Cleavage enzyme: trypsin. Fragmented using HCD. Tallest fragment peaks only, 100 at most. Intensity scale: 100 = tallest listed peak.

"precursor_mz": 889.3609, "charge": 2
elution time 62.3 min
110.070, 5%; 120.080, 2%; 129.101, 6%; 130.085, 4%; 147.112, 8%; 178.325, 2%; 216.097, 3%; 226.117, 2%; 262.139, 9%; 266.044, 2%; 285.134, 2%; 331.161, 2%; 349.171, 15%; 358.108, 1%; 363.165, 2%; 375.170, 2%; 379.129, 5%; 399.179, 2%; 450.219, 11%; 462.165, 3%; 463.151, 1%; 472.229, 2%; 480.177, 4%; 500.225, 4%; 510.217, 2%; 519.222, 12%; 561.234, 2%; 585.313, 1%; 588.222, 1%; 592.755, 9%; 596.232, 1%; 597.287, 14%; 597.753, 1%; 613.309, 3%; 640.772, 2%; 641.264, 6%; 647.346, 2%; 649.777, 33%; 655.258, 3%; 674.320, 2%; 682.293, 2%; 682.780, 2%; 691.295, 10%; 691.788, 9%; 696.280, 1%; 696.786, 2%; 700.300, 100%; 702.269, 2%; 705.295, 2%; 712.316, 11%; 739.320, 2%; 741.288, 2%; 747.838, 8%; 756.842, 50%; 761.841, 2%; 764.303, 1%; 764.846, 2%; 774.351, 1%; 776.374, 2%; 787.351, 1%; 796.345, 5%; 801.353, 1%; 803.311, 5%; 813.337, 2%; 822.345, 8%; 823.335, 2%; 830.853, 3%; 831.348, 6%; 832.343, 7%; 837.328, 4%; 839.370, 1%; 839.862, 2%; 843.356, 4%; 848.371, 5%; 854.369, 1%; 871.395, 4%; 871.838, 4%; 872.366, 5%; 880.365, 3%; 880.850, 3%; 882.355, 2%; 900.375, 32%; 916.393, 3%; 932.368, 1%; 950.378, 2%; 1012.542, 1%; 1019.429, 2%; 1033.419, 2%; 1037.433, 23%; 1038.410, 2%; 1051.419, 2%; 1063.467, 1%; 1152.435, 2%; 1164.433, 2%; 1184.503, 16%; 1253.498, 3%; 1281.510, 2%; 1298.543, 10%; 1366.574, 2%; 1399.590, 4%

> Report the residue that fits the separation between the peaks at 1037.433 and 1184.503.
Peak-to-peak difference 147.070; matches phenylalanine (F), residue mass 147.068.

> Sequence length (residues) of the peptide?
Residue count: 15.

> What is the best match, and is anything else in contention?
NC[+47.9847]LTNFHGMDFTSDK (confidence 0.90)

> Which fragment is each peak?
m/z 700.300: y12++
m/z 756.842: y13++
m/z 649.777: y11++
m/z 900.375: y8
m/z 1037.433: y9
m/z 1184.503: y10
m/z 349.171: y3
m/z 597.287: y5
m/z 519.222: y9++
m/z 712.316: y6
m/z 450.219: y4
m/z 691.295: y12-H2O++
m/z 1298.543: y11
m/z 691.788: y12-NH3++
m/z 592.755: y10++
m/z 262.139: y2
m/z 147.112: y1
m/z 747.838: y13-H2O++
m/z 832.343: y14++
m/z 641.264: y11-NH3++
m/z 129.101: y1-H2O
m/z 379.129: b3
m/z 110.070: immonium H
m/z 1399.590: y12
m/z 130.085: y1-NH3
m/z 843.356: y7
m/z 500.225: int(TNFH)
m/z 480.177: b4
m/z 216.097: int(TN)
m/z 462.165: b4-H2O
m/z 880.850: prec-NH3++
m/z 120.080: immonium F
m/z 823.335: y14-H2O++
m/z 1281.510: y11-NH3
m/z 363.165: int(TNF)
m/z 285.134: int(FH)
m/z 640.772: y11-H2O++
m/z 266.044: b2
m/z 741.288: b6
m/z 331.161: y3-H2O
m/z 1019.429: y9-H2O
m/z 510.217: y9-H2O++
m/z 399.179: int(NFH)
m/z 463.151: b4-NH3

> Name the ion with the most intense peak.
m/z 700.300 = y12++; the last 12 residues (TNFHGMDFTSDK), charge 2+.

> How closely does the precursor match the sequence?
Taking 889.3614 as the calculated m/z, the error equals -0.6 ppm.